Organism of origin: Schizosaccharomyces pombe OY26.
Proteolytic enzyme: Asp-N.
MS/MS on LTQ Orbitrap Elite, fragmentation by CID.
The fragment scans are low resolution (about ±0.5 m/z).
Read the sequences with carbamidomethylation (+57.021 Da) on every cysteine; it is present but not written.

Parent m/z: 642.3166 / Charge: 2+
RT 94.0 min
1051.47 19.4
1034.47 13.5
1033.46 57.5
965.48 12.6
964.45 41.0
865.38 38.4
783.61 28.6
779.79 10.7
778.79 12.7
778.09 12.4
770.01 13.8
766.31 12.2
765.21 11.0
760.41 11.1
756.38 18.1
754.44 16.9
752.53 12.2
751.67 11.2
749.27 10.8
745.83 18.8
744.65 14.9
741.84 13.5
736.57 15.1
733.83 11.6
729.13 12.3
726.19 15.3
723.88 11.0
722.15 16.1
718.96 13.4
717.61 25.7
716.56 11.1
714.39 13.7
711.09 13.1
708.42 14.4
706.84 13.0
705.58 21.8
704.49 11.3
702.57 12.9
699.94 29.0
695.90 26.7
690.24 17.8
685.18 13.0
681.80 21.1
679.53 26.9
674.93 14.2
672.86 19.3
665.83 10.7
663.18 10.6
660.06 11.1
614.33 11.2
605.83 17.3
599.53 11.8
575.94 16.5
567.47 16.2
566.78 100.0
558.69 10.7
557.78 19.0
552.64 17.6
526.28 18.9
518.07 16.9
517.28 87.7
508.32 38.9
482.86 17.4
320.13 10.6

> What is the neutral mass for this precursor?
In daltons, 1282.619, from (m/z − 1.00728) × 2.

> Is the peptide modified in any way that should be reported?
No, none.

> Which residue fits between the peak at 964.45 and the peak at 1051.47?
The observed gap, 87.02, agrees with the residue mass of serine (S), 87.03.

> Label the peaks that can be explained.
320.13 (y3 +SVD), 766.31 (b6), 865.38 (b7 +V), 964.45 (b8 +V), 1051.47 (b9 +S), 749.27 (b6-NH3), 1033.46 (b9-H2O), 965.48 (b8 M+1)

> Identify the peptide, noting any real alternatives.
DRPYFSVVSVD - 99%